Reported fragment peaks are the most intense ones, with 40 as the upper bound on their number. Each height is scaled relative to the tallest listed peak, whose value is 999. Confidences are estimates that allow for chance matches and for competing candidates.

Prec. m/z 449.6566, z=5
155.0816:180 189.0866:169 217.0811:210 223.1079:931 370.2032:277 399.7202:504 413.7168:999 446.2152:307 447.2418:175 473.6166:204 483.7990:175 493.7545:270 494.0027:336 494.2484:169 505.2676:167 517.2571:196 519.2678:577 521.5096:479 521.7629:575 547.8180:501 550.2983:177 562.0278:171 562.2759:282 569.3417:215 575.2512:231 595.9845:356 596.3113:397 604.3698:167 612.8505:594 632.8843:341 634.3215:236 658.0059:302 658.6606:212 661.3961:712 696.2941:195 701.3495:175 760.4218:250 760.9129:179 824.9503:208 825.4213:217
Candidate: SRARGPGGSPGGLQKRHARVTV
Certainty: probable
Not ruled out: none
Molecular formula: C93H162N38O27; Monoisotopic mass: 2243.2472 Da; Intensity explained: 27%; Cleavages seen: 6 of 21; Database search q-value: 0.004; Observed mass: 2243.247 Da
Fragment annotation:
* 483.7990 = y8++
* 604.3698 = y10++
* 632.8843 = y11++
* 661.3961 = y12++
* 473.6166 = y13+++
* 370.2032 = b8++
* 413.7168 = b9++
* 519.2678 = b12++

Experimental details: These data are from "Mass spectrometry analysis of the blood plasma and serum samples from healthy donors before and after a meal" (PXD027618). The origin of the sample is Homo sapiens. Recorded for this sample: material: blood serum; clinical group: healthy; extract: endogenous peptides (below 10 kDa ultrafiltrate, C18 desalted). Which protease was used? None; the peptides were measured undigested. The instrument was Q Exactive HF.